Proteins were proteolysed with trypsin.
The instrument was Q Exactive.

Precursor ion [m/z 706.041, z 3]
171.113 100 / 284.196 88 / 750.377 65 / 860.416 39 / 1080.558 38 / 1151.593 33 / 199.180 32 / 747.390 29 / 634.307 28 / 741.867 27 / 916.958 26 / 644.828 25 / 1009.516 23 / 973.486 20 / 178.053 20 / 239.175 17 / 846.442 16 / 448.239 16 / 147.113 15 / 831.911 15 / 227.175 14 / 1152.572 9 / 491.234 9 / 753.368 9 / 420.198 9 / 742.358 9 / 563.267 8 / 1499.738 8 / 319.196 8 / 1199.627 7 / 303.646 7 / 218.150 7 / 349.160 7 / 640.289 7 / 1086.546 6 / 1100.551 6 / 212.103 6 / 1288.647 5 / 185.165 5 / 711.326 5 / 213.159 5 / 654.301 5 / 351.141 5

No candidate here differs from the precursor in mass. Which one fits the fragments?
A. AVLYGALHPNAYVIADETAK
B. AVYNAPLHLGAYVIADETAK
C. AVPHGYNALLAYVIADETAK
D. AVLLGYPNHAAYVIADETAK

D, AVLLGYPNHAAYVIADETAK.

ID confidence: 99%
Peak labels:
m/z 147.11: y1
m/z 218.15: y2
m/z 319.20: y3
m/z 448.24: y4
m/z 563.27: y5
m/z 634.31: y6
m/z 747.39: y7
m/z 846.44: y8
m/z 1009.52: y9
m/z 1080.56: y10
m/z 1151.59: y11
m/z 1288.65: y12
m/z 644.83: y12++
m/z 1499.74: y14
m/z 750.38: y14++
m/z 831.91: y15++
m/z 860.42: y16++
m/z 916.96: y17++
m/z 171.11: b2
m/z 284.20: b3
m/z 741.87: y14-NH3++
m/z 185.17: internal-VL-CO
m/z 199.18: internal-LL-CO
m/z 212.10: internal-PN
m/z 213.16: internal-VL
m/z 227.18: internal-LL
m/z 349.16: internal-PNH
m/z 420.20: internal-PNHA
m/z 491.23: internal-PNHAA
m/z 654.30: internal-PNHAAY